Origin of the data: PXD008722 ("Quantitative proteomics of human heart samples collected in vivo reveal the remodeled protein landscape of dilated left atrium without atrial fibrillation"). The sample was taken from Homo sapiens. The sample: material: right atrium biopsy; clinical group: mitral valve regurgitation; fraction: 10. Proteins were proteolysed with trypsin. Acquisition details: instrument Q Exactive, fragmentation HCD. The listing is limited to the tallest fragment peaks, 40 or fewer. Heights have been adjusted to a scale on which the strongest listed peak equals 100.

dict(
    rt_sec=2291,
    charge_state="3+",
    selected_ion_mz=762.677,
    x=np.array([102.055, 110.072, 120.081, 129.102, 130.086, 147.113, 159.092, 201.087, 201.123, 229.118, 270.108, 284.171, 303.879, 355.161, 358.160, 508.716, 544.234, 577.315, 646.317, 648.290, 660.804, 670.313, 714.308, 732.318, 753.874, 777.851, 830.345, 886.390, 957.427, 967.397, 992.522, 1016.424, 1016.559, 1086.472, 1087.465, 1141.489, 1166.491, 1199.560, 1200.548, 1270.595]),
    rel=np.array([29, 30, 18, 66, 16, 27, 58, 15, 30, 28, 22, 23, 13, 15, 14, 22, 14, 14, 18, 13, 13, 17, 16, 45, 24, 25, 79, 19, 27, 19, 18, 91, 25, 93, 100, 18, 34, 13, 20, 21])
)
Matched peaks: {"147.113": "y1 +K", "284.171": "y2 +H", "670.313": "y5 +QEE", "830.345": "y6 +C(+57.02)", "1016.424": "y7 +W", "508.716": "y7++", "1087.465": "y8 +A", "544.234": "y8++", "1200.548": "y9 +L", "777.851": "y13++", "732.318": "b6", "886.390": "b8 +PG", "957.427": "b9 +A", "1086.472": "b10 +E", "1199.560": "b11 +L", "1270.595": "b12 +A", "129.102": "y1-H2O", "130.086": "y1-NH3", "714.308": "b6-H2O", "201.087": "internal EA", "355.161": "internal PGAE", "102.055": "E immonium", "110.072": "H immonium", "159.092": "W immonium"}
Interpretation: (-17.03)-QEAEKYPGAELAWC(+57.02)QEEHK (prob. 99%)
Modified residues: cyclisation to pyroglutamate on the N-terminus and carbamidomethylation on C14; Chemical formula: C100H144N26O34S; Theoretical neutral mass: 2285.0059 Da; Explained intensity: 73%; Backbone bonds with an ion: 10 of 18; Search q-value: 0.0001; Species: Homo sapiens; Observed mass: 2285.009 Da